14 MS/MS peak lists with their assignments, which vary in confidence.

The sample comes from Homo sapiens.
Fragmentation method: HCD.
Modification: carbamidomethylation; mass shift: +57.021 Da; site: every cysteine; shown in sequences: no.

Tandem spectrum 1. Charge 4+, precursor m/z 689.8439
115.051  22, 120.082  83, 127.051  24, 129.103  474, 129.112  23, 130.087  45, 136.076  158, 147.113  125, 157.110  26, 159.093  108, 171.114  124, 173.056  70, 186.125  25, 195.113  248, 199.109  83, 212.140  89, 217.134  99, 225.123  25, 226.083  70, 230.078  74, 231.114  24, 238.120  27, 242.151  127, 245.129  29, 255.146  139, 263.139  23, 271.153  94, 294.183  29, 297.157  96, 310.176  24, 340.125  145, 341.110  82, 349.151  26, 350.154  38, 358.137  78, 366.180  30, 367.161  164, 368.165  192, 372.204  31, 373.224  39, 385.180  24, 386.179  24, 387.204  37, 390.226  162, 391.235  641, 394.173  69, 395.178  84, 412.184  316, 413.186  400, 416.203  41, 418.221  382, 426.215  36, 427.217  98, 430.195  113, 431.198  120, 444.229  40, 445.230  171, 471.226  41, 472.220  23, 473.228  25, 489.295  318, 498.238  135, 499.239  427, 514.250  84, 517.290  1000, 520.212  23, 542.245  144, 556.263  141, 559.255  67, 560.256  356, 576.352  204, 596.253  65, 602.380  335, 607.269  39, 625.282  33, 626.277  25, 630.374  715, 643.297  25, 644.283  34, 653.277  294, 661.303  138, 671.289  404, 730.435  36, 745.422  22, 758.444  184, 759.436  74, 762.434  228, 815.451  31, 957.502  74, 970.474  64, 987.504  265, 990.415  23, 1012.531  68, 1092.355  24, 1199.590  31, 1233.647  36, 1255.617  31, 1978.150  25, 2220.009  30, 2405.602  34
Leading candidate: RNFVIQGGDPTGTGTGGESYWGKPFK (near certain, 99%)
PTMs: none
Monoisotopic mass: 2755.3354 Da
Matched intensity: 46%
Ion assignments:
mz,ion
517.290,b4
630.374,b5
391.235,y3
129.103,y1-18
418.221,b3
602.380,a5
489.295,a4
987.504,b9
762.434,y6
576.352,y5
390.226,a3
136.076,immonium Y
147.113,y1
159.093,immonium W
271.153,b2
120.082,immonium F
358.137,internal QGGD
230.078,internal GGD
1012.531,y8
970.474,b9-17
130.087,y1-17
373.224,y3-18
1255.617,y11
372.204,internal WGK
815.451,b7
2220.009,b22-18
294.183,y2
129.112,a1

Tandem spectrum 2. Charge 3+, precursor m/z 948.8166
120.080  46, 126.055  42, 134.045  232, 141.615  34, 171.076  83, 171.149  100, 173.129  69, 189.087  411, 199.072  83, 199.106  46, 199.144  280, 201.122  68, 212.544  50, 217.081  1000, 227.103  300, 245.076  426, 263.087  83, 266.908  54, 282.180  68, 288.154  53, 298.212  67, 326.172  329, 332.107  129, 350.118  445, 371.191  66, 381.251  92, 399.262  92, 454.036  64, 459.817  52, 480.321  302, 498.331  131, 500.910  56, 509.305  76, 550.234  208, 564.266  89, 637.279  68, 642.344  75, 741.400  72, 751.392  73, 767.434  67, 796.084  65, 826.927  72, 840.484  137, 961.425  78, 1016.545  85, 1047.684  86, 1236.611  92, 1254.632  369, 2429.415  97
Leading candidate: VVVTVQDVNDNAPEVILTSLTSSISED (very likely, 90%)
PTMs: none
Monoisotopic mass: 2843.4288 Da
Matched intensity: 79%
Ion assignments:
mz,ion
217.081,internal SE
350.118,y3
245.076,y2-18
189.087,internal TS
1254.632,b12
326.172,internal PEV
480.321,b5-18
227.103,internal PE
199.144,b2
134.045,y1
550.234,y5
840.484,b8
498.331,b5
332.107,y3-18
171.149,a2
381.251,b4-18
1236.611,b12-18
399.262,b4
263.087,y2
171.076,internal TS-18
199.072,internal SE-18
173.129,internal VT-28
201.122,internal VT
298.212,b3
288.154,internal SSI
199.106,internal PE-28

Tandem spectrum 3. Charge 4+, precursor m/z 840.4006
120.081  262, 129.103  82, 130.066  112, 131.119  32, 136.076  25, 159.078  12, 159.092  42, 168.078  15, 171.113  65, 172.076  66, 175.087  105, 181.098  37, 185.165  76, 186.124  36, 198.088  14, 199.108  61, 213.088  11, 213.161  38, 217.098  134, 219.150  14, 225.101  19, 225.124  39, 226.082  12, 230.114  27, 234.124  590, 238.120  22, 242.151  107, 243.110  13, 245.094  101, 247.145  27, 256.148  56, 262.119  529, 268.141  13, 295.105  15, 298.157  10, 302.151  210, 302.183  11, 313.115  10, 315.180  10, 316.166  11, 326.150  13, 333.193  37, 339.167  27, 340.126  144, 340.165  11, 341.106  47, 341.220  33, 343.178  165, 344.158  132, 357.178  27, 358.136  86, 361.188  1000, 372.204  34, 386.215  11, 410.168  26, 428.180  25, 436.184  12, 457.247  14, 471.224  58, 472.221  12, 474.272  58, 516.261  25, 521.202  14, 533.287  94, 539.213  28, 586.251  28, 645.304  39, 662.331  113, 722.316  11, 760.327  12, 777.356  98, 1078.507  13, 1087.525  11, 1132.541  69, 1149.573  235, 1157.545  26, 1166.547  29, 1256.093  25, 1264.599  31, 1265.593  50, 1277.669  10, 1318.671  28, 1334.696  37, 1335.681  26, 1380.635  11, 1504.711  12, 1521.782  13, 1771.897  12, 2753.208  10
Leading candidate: NFVIQGGDPTGTGTGGESYWGKPFKDEFRPN (very likely, 90%)
PTMs: none
Monoisotopic mass: 3357.5691 Da
Matched intensity: 72%
Ion assignments:
mz,ion
361.188,b3
234.124,a2
262.119,b2
120.081,immonium F
1149.573,y9
343.178,b3-18
344.158,b3-17
662.331,y5
242.151,internal IQ
245.094,b2-17
777.356,y6
533.287,y4
358.136,internal QGGD
185.165,internal VI-28
1132.541,y9-17
171.113,internal PT-28
199.108,internal PT
474.272,b4
159.092,immonium W
645.304,y5-17
213.161,internal VI
1334.696,y11
333.193,a3
181.098,internal PT-18
186.124,internal GK
372.204,internal WGK
341.220,internal VIQ
1264.599,y23^2+
357.178,internal PTGT
230.114,y2
247.145,internal FV
136.076,immonium Y
516.261,y4-17
1256.093,y23-17^2+
219.150,internal FV-28
457.247,b4-17
243.110,internal QGG
159.078,internal TG
760.327,y6-17
386.215,y3
213.088,y2-17
1277.669,y10

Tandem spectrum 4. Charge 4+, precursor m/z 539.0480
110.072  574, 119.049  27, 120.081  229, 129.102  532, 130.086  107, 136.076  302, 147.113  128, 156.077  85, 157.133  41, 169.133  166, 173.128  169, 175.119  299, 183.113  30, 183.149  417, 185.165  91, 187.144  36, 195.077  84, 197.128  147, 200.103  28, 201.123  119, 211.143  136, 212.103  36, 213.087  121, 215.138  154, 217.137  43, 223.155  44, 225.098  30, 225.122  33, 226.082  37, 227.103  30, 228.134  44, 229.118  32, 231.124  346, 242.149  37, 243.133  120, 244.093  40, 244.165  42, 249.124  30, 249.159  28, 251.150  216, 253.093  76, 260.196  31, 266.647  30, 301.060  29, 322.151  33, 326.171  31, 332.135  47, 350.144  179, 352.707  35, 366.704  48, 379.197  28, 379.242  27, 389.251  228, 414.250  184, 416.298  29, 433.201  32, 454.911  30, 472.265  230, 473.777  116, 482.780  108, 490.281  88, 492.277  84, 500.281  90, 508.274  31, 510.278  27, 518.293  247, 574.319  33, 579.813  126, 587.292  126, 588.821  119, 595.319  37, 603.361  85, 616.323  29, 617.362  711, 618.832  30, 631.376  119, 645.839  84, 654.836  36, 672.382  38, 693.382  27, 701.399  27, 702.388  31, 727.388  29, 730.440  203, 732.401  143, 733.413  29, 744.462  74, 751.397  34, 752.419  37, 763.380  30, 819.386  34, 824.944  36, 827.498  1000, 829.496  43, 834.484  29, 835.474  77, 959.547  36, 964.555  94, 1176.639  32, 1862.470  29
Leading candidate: (carb)-AKKHLEINPDHPIVETLR (near certain, 99%)
PTMs: carbamylation on the N-terminus
Monoisotopic mass: 2152.1753 Da
Matched intensity: 59%
Ion assignments:
mz,ion
827.498,y7
617.362,y5
110.072,immonium H
183.149,internal PI-28
175.119,y1
518.293,y4
389.251,y3
251.150,internal HL
730.440,y6
414.250,y7^2+
350.144,internal PDH
215.138,internal TL
197.128,internal TL-18
211.143,internal PI
579.813,y10-18^2+
213.087,internal PD
243.133,internal LE
201.123,internal VE-28
588.821,y10^2+
473.777,y8-18^2+
482.780,y8^2+
964.555,y8
500.281,y4-18
490.281,b4-18
645.839,y11^2+
253.093,internal DH
228.134,internal IN
223.155,internal HL-28
595.319,b10^2+
654.836,b11-18^2+
212.103,internal NP
959.547,b8-18
187.144,internal TL-28
225.122,internal LE-18
1176.639,y10
229.118,internal VE
702.388,y12^2+
225.098,internal DH-28
693.382,y12-18^2+
379.242,internal KHL

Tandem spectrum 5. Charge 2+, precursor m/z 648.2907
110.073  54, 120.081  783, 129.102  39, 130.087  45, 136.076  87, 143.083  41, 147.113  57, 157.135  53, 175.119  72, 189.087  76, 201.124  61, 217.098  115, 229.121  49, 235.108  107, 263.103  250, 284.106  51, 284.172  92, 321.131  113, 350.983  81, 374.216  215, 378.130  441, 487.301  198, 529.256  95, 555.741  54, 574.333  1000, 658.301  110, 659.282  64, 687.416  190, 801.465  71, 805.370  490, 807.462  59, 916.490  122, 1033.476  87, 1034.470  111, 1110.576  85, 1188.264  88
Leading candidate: FDDLFENMHK (near certain, 99%)
PTMs: none
Monoisotopic mass: 1294.5652 Da
Matched intensity: 50%
Ion assignments:
mz,ion
120.081,immonium F
805.370,y6
378.130,b3
263.103,b2
1034.470,y8 isotope
658.301,y5
235.108,a2
529.256,y4
284.172,y2
1033.476,y8
201.124,internal DL-28
147.113,y1
110.073,immonium H
229.121,internal DL
130.087,y1-17
129.102,y1-18

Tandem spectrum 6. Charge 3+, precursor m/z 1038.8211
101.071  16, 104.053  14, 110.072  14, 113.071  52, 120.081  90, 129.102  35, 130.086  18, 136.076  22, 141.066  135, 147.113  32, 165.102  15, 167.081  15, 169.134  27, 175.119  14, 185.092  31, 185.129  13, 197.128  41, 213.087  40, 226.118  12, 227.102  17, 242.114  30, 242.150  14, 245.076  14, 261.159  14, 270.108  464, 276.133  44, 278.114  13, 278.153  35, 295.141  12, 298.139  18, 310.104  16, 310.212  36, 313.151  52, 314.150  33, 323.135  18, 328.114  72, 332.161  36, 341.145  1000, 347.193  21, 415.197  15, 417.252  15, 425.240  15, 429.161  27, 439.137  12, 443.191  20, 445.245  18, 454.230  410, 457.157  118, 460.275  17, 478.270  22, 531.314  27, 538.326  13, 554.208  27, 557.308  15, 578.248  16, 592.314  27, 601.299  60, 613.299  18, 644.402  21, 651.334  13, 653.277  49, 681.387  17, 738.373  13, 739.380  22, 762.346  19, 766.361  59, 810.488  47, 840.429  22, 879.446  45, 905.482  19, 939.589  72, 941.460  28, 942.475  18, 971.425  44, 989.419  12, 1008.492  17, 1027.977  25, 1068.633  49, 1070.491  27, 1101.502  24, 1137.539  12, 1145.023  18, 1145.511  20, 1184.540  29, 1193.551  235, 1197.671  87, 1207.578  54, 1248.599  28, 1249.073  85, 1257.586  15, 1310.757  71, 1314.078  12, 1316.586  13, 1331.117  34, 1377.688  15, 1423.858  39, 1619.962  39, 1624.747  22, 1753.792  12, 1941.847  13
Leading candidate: (carb)-PEALFQPSFLGMESCGIHETTFNSIMK (near certain, 99%)
PTMs: carbamylation on the N-terminus
Monoisotopic mass: 3113.4297 Da
Matched intensity: 68%
Ion assignments:
mz,ion
341.145,b3
270.108,b2
454.230,b4
1193.551,y21^2+
141.066,b1
120.081,immonium F
1249.073,y22-17^2+
601.299,b5
1207.578,y10
313.151,a3
113.071,a1
971.425,y17^2+
276.133,internal FQ
332.161,internal PSF
278.153,y2
129.102,y1-18
1331.117,y23^2+
314.150,internal PSF-18
147.113,y1
185.092,internal PS
242.114,a2
1184.540,y21-18^2+
592.314,y5
1027.977,y18^2+
1101.502,y19^2+
1624.747,y14
840.429,y7
478.270,y4
739.380,y6
130.086,y1-17
445.245,internal PSFL
1145.023,y20^2+
323.135,b3-18
101.071,immonium Q
167.081,internal PS-18
1377.688,y12
1257.586,y22^2+
104.053,immonium M
261.159,internal LF
110.072,immonium H
1941.847,y17
185.129,internal AL
1753.792,y15
226.118,internal QP

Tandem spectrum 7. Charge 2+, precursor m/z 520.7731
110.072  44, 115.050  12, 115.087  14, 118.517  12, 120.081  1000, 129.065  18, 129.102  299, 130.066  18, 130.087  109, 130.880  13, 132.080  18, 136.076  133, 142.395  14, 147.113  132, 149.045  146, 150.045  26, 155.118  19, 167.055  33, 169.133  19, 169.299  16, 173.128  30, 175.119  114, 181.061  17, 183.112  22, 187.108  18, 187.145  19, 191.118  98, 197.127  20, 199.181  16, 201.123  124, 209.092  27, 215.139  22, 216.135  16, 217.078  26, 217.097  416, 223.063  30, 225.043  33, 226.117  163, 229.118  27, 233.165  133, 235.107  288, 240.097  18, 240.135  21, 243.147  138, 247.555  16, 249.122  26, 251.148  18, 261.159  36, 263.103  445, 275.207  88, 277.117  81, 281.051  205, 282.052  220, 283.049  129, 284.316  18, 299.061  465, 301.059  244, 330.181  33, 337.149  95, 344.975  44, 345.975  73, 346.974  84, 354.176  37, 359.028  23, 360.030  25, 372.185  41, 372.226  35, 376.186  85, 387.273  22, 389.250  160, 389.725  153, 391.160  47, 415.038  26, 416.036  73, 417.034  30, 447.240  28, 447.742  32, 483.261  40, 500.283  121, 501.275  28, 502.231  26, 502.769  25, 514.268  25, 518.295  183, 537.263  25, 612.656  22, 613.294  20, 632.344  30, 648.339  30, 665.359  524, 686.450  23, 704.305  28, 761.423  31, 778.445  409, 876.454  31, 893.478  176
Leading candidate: FDLFENKK (near certain, 99%)
PTMs: none
Monoisotopic mass: 1039.5338 Da
Matched intensity: 56%
Ion assignments:
mz,ion
120.081,immonium F
665.359,y5
263.103,b2
778.445,y6
129.102,y1-18
235.107,a2
518.295,y4
893.478,y7
389.250,y3
389.725,y6^2+
243.147,internal NK
233.165,internal LF-28
147.113,y1
201.123,internal DL-28
500.283,y4-18
130.087,y1-17
275.207,y2
376.186,b3
277.117,internal FE
391.160,internal FEN
372.185,internal ENK
354.176,internal ENK-18
261.159,internal LF
372.226,y3-17
761.423,y6-17
648.339,y5-17
447.240,y7^2+
229.118,internal DL
249.122,internal FE-28

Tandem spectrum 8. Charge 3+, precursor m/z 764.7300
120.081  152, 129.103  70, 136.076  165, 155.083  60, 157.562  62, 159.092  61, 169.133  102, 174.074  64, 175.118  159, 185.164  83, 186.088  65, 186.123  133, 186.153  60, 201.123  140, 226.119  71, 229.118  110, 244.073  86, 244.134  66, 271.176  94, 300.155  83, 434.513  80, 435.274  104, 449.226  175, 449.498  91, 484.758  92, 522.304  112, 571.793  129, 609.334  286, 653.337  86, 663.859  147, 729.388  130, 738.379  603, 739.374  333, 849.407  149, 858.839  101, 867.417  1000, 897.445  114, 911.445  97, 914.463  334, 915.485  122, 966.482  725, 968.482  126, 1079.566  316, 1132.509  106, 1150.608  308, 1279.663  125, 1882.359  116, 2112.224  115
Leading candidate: RKSDLEANVEALVEESSFLR (near certain, 99%)
PTMs: none
Monoisotopic mass: 2291.1757 Da
Matched intensity: 69%
Ion assignments:
mz,ion
867.417,y7
966.482,y8
738.379,y6
914.463,b8
1079.566,y9
1150.608,y10
609.334,y5
449.226,b8-17^2+
175.118,y1
120.081,immonium F
849.407,y7-18
663.859,b12^2+
201.123,internal DL-28
729.388,b6
571.793,b10^2+
1279.663,y11
897.445,b8-17
522.304,y4
229.118,internal DL
435.274,y3
271.176,y2-17
300.155,internal VEA
244.134,b4^2+
186.088,internal AN

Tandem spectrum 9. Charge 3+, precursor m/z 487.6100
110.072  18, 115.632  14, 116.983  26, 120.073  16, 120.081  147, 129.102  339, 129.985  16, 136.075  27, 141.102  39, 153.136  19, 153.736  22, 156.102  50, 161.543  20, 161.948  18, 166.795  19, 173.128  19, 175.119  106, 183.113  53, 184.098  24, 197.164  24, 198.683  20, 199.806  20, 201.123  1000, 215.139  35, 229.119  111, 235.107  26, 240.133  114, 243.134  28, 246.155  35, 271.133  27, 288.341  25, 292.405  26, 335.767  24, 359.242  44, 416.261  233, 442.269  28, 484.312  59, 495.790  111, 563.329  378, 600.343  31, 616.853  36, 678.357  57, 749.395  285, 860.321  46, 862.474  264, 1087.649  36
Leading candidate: (carb)-KGELKLADFGLAR (near certain, 99%)
PTMs: carbamylation on the N-terminus
Monoisotopic mass: 1459.8147 Da
Matched intensity: 44%
Ion assignments:
mz,ion
563.329,y5
749.395,y7
862.474,y8
416.261,y4
120.081,immonium F
495.790,y9^2+
175.119,y1
484.312,internal ELKL
678.357,y6
359.242,y3
616.853,y11^2+
246.155,y2
215.139,internal EL-28
243.134,internal EL

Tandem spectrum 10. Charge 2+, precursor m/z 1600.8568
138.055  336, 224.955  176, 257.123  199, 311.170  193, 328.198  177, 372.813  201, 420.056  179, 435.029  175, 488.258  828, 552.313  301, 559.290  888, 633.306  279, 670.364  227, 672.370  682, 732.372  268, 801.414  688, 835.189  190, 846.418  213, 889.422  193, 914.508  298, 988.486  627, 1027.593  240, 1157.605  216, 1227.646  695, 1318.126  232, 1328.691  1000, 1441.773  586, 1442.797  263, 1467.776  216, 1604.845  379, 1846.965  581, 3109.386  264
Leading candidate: ERVGAGAPVYLAAVLEYLTAEILELAGNAAR (very likely, 90%)
PTMs: none
Monoisotopic mass: 3199.7241 Da
Matched intensity: 61%
Ion assignments:
mz,ion
1328.691,y13
559.290,y6
488.258,y5
1227.646,y12
801.414,y8
672.370,y7
1441.773,y14
1846.965,y17
1604.845,y15
914.508,y9
1442.797,b28^2+
1027.593,y10
257.123,internal NAA

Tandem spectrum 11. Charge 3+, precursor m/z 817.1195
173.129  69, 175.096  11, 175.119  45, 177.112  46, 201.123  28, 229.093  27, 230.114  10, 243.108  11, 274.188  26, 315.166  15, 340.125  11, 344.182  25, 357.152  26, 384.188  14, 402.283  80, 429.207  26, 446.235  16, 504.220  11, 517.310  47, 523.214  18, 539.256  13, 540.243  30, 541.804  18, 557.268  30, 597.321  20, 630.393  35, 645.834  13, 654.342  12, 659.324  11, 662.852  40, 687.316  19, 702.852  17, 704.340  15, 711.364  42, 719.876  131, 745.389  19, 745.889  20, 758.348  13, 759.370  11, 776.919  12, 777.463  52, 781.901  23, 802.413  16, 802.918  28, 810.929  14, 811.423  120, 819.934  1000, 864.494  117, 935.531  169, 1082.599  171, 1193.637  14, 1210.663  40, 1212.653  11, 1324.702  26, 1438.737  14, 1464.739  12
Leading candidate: (carb)-EREQIKALNNKFASFIDKVR (very likely, 90%)
PTMs: carbamylation on the N-terminus
Monoisotopic mass: 2448.3237 Da
Matched intensity: 26%
Ion assignments:
mz,ion
1082.599,y9
935.531,y8
864.494,y7
402.283,y3
777.463,y6
517.310,y4
175.119,y1
630.393,y5
274.188,y2
541.804,y9^2+

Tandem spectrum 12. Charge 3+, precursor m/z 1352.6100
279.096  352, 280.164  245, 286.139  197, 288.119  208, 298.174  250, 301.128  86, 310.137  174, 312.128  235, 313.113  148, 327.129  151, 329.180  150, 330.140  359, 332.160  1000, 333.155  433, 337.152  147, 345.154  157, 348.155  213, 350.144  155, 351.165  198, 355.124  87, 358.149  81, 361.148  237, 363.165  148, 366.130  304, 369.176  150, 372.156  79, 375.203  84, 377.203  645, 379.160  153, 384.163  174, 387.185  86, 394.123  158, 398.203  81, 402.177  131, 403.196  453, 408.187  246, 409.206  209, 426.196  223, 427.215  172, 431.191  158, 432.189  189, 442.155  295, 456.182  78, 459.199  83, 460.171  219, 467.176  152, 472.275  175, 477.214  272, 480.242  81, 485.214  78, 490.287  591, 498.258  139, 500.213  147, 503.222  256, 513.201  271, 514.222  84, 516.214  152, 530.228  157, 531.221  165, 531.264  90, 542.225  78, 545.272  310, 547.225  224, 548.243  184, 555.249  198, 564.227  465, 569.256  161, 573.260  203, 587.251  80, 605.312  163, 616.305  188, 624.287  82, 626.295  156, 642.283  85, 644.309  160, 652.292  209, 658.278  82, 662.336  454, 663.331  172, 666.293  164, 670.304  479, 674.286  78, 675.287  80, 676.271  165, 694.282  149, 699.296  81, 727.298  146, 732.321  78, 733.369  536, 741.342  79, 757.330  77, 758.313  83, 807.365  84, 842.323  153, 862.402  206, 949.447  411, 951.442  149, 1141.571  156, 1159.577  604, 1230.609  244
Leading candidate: IGGTNFAYWNGANSPYAAQPTSYDYDAPLSEAGDLTEK as its M+1 isotope (toss-up, 55%); alternatively IGGTNFAYWN(deam)GANSPYAAQPTSYDYDAPLSEAGDLTEK (long shot, 15%); alternatively IGGTN(deam)FAYWNGANSPYAAQPTSYDYDAPLSEAGDLTEK (long shot, 10%)
Ion assignments (best match):
mz,ion
332.160,internal PYA
377.203,y3
1159.577,y11
490.287,y4
733.369,y7
564.227,internal PTSYD
662.336,y6
403.196,internal PYAA
333.155,internal NFA
949.447,y9
330.140,internal GGTN
366.130,internal SYD
298.174,internal PLS
280.164,internal PLS-18
1230.609,y12
426.196,b5-17
348.155,internal SPY
288.119,internal SEA
862.402,y8
573.260,b6-17
286.139,internal PTS
472.275,y4-18
427.215,internal PLSE
605.312,y5
644.309,b7-17
394.123,internal DYD
345.154,internal TNF-18
1141.571,y11-18
467.176,internal TSYD
329.180,b4
363.165,internal TNF
387.185,internal GDLT
807.365,b8-17
398.203,internal AQPT
358.149,internal WNG

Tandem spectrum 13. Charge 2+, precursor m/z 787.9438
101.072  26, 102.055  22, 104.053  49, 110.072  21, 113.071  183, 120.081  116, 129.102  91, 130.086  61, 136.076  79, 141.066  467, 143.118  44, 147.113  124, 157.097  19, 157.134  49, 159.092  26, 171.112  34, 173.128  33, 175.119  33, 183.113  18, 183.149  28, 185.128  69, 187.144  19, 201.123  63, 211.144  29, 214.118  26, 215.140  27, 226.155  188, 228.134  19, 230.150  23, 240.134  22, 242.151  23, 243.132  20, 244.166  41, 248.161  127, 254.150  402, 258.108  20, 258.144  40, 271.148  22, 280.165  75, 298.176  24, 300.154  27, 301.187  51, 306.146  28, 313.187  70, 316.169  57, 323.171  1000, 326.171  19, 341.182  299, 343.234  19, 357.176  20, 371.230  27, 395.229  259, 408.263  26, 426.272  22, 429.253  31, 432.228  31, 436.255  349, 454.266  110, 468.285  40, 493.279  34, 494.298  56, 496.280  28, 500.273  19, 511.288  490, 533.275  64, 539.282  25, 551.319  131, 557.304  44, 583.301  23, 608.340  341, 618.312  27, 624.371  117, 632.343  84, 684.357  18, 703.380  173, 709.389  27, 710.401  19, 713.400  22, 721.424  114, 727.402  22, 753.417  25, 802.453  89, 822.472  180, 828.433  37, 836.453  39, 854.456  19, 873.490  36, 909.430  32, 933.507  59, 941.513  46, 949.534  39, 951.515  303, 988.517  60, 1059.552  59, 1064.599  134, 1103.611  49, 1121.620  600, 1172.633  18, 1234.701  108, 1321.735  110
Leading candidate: (carb)-PLSLGIETLGGVFTK (near certain, 99%)
PTMs: carbamylation on the N-terminus
Monoisotopic mass: 1573.8716 Da
Matched intensity: 79%
Ion assignments:
mz,ion
323.171,b3-18
1121.620,y11
511.288,b5
141.066,b1
254.150,b2
436.255,b4-18
608.340,y6
951.515,y9
341.182,b3
395.229,y3
226.155,a2
113.071,a1
822.472,y8
1064.599,y10
551.319,y5
248.161,y2
147.113,y1
624.371,b6
120.081,immonium F
721.424,y7
1321.735,y13
454.266,b4
1234.701,y12
129.102,y1-18
313.187,a3
201.123,internal LS
130.086,y1-17
933.507,y9-18
494.298,y4
1103.611,y11-18
143.118,internal LG-28
258.144,internal SLG
949.534,b9-18
836.453,b8-18
493.279,b5-18
171.112,internal LG
173.128,internal LS-28
371.230,internal LSLG
215.140,internal TL
300.154,internal GIE
214.118,internal GGV
753.417,b7
230.150,y2-18
102.055,immonium E
426.272,a4
240.134,internal SLG-18
243.132,internal IE
157.097,internal GV
854.456,b8
228.134,internal LGG
187.144,internal TL-28
183.113,internal LS-18

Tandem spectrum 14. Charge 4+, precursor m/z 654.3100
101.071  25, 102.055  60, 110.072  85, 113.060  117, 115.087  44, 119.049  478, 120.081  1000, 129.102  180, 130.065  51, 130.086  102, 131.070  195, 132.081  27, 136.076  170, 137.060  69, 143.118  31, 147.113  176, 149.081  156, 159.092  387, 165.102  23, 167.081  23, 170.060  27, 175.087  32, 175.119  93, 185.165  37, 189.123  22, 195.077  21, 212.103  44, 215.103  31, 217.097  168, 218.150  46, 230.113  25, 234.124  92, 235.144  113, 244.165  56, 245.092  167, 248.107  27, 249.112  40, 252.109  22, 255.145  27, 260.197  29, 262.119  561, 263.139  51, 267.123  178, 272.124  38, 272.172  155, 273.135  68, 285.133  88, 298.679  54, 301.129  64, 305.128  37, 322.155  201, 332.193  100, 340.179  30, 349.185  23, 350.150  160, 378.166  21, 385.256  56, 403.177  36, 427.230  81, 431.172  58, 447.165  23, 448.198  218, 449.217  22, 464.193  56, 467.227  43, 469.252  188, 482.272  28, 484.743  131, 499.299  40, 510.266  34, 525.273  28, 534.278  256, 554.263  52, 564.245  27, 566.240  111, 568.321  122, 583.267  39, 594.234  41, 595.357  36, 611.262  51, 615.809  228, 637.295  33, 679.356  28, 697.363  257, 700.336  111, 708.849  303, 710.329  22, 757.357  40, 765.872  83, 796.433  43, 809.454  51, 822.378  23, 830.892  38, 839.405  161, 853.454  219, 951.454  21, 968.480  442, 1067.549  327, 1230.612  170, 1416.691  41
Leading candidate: SHEDPEVQ(deam)FKWYVDGVEVHNAK (likely, 75%); alternatively SHEDPEVQFKWYVDGVEVHNAK as its M+1 isotope (long shot, 25%)
The extra dalton could be deamidation or an isotope peak.
Ion assignments (best match):
mz,ion
120.081,immonium F
968.480,y9
159.092,immonium W
1067.549,y10
708.849,y12^2+
697.363,y6
534.278,y10^2+
615.809,y11^2+
853.454,y8
322.155,internal WY-28
469.252,y4
129.102,y1-18
147.113,y1
1230.612,y11
136.076,immonium Y
350.150,internal WY
484.743,y9^2+
568.321,y5
235.144,internal YV-28
700.336,y12-17^2+
130.086,y1-17
332.193,y3
110.072,immonium H
427.230,y8^2+
102.055,immonium E
263.139,internal YV
218.150,y2
796.433,y7
1416.691,y12
272.124,internal VDG
215.103,internal VD
340.179,y6-18^2+
525.273,y10-18^2+
679.356,y6-18
564.245,internal WYVD
349.185,y6^2+
449.217,internal WYV
252.109,internal HN
378.166,internal YVD
951.454,y9-17